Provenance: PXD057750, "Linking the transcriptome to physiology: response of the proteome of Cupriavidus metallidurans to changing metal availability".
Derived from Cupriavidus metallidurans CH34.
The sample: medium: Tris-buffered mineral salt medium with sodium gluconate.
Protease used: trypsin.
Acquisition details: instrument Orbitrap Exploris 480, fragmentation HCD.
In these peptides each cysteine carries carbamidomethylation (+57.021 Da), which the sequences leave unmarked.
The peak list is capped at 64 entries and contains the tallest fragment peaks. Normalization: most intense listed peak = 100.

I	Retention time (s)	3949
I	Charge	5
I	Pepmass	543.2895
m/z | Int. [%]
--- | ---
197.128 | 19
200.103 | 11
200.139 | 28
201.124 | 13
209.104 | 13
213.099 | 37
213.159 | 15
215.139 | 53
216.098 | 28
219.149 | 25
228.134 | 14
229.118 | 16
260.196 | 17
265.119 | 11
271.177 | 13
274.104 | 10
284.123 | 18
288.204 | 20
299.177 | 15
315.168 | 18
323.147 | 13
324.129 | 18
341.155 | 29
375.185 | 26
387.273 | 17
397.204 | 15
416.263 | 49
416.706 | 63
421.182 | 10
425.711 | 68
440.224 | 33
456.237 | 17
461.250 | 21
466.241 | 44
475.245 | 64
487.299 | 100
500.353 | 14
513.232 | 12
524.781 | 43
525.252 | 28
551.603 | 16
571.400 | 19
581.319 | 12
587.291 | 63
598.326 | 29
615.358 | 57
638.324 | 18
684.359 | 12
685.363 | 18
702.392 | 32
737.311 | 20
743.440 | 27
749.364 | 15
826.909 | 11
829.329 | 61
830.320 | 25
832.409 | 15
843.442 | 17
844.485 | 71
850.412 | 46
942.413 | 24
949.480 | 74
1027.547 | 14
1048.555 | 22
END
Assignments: y2 +IR at 288.20, y3 +Q at 416.26, y4 +A at 487.30, y5 +Q at 615.36, y6 +S at 702.39, y9 +PDI at 1027.55, b7 at 749.36, b7 2+ at 375.19, b8 +T at 850.41, b8 2+ at 425.71, b9 +V at 949.48, b9 2+ at 475.25, b10 +V at 1048.56, b10 2+ at 524.78, b11 2+ +L at 581.32, b16 2+ at 843.44, y2-NH3 at 271.18, y5-NH3 at 598.33, y6-NH3 at 685.36, b8-H2O at 832.41, b8-H2O 2+ at 416.71, b9-H2O 2+ at 466.24, internal QA at 200.10, internal TV at 201.12, internal HA at 209.10, internal VL at 213.16, internal SQ at 216.10, internal DI at 229.12, internal APD at 284.12, internal HAPD at 421.18
Candidate peptides:
1. GRPHSVDTVVLSTQHAPDISQAQIR, good, 90%
Chemical formula: C115H190N38O38
Theoretical neutral mass: 2711.4103 Da
Share of listed intensity explained: 54%
Bonds covered: 11 of 24
Protein match: S-adenosylmethionine synthase (metK, Q1LS34)
Organism: Cupriavidus metallidurans
Neutral mass: 2711.411 Da
Peptide ends: one end was not made by the enzyme
Order not shown by the fragments: G1-D7, S12-A16, P17-I19, I24-R25